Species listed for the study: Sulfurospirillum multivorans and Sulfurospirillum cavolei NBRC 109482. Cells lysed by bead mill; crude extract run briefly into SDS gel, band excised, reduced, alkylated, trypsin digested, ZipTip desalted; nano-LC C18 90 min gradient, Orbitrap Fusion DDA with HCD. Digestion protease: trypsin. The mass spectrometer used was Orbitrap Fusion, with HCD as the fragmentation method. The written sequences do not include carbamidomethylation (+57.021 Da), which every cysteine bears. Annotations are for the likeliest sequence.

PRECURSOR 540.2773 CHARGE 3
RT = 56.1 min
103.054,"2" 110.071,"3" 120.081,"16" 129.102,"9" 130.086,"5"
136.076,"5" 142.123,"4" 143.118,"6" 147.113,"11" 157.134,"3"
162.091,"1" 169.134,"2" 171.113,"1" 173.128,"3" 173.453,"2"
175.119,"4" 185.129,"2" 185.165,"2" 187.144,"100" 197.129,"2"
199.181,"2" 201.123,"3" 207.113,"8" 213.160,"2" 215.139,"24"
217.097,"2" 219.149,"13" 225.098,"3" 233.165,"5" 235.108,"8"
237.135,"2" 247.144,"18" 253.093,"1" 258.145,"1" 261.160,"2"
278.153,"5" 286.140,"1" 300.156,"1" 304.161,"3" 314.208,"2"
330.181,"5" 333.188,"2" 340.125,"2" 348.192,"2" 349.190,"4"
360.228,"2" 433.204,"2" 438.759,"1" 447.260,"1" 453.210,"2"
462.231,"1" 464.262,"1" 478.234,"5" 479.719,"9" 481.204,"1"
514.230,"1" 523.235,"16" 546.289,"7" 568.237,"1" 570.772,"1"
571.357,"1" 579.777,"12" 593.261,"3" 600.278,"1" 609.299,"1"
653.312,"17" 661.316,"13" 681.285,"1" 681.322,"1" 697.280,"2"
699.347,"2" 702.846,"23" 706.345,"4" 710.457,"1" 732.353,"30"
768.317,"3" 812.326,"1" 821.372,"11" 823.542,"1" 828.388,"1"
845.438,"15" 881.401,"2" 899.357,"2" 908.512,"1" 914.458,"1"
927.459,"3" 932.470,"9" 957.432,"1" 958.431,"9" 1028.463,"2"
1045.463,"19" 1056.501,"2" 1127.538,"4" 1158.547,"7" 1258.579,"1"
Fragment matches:
H immonium 110.071
F immonium 120.081
y1-H2O 129.102
y1-NH3 130.086
y1 147.113
int IS-CO 173.128
int IV-CO 185.165
a2 187.144
b2-H2O 197.129
int IS 201.123
int IV 213.160
b2 215.139
int VF-CO 219.149
int SH 225.098
int FI-CO 233.165
int VF 247.144
int HD 253.093
int FI 261.160
y2 278.153
b3 314.208
int FIS-H2O 330.181
int SHD 340.125
int FIS 348.192
y3 349.190
int IVF 360.228
int VFIS 447.260
int ISHD 453.210
y4 478.234
y8²⁺ 479.719
int HDLD 481.204
y9-H2O²⁺ 514.230
y9²⁺ 523.235
y10-H2O²⁺ 570.772
y10²⁺ 579.777
y5 593.261
y11²⁺ 653.312
y12²⁺ 702.846
y6 706.345
y7 821.372
y8 958.431
y9 1045.463
y10 1158.547
Sequences that fit:
#1 TIVFISHDLDEAMK	0.99
Formula: C72H115N17O23S
Calculated mass: 1617.8072 Da
Explained intensity: 68%
Bonds covered: 12 of 13
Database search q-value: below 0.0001
Protein: L-proline glycine betaine ABC transport system ATP-binding protein ProV (proV, A0AA86AJD5)
Protein's organism: Sulfurospirillum multivorans